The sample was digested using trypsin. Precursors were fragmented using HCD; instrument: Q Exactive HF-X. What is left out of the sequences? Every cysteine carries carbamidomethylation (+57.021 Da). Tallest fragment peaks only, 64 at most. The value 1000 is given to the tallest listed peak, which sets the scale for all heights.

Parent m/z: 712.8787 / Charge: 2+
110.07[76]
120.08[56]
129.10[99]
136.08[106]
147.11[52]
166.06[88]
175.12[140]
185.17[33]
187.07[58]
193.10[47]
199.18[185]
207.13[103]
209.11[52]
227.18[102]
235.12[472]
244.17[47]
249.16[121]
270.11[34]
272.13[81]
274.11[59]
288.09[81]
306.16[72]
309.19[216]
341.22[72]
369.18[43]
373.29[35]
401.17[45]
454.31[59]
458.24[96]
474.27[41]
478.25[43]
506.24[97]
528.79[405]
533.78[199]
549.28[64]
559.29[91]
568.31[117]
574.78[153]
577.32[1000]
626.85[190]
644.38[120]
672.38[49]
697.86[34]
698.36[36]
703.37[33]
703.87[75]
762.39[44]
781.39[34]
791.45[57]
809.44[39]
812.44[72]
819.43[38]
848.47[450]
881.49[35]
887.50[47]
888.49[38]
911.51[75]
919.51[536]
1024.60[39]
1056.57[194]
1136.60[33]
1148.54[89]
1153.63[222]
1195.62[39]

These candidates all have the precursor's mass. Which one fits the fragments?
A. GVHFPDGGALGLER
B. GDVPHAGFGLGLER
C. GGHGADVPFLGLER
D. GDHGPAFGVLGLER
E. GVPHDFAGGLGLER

Option B, GDVPHAGFGLGLER. Looking at matched b and y ions, we get 2 for A, 14 for B, 2 for C, 3 for D and 5 for E.

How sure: 99%
Peak annotations:
* 110.07 = immonium H
* 120.08 = immonium F
* 175.12 = y1
* 207.13 = internal PH-CO
* 209.11 = internal HA
* 235.12 = internal PH
* 272.13 = b3
* 306.16 = internal PHA
* 341.22 = internal GLGL
* 369.18 = b4
* 474.27 = y4
* 506.24 = b5
* 528.79 = y10^2
* 568.31 = y11-H2O^2
* 577.32 = y11^2
* 626.85 = y12^2
* 644.38 = y6
* 703.87 = precursor-H2O^2
* 791.45 = y7
* 848.47 = y8
* 919.51 = y9
* 1056.57 = y10
* 1136.60 = y11-NH3
* 1153.63 = y11